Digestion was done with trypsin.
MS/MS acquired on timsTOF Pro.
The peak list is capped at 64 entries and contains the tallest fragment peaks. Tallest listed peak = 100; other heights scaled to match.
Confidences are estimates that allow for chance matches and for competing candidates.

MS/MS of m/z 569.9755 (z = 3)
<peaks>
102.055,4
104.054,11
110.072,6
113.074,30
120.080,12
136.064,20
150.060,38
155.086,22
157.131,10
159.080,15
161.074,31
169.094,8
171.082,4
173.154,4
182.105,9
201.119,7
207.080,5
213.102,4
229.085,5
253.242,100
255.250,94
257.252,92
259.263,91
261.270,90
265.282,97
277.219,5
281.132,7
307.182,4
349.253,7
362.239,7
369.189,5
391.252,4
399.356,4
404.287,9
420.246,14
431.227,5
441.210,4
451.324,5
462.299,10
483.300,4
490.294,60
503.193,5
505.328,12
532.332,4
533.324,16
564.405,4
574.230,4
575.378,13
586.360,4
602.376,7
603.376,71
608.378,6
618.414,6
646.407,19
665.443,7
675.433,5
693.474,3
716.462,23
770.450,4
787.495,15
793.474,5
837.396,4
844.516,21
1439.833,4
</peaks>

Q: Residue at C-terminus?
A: Methionine, i.e. M.

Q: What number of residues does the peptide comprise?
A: 14 amino acid residues.

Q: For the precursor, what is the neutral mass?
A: The neutral mass is 1706.905 Da, from (m/z − 1.00728) × 3.

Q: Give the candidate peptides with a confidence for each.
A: [TMTpro]-GQLIAGMDQALVGM
Probability: 0.99

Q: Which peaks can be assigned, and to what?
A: Imm-M (104.05), y1 (150.06), y2 (207.08), b1 (362.24), a2 (462.30), b2 (490.29), a3 (575.38), b3-NH3 (586.36), b3 (603.38), b4 (716.46), b5 (787.50), b6 (844.52)

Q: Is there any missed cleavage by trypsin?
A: Count: 0.

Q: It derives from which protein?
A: peptidylprolyl isomerase (Fkbp9, G3HMQ0), residues 88 to 101.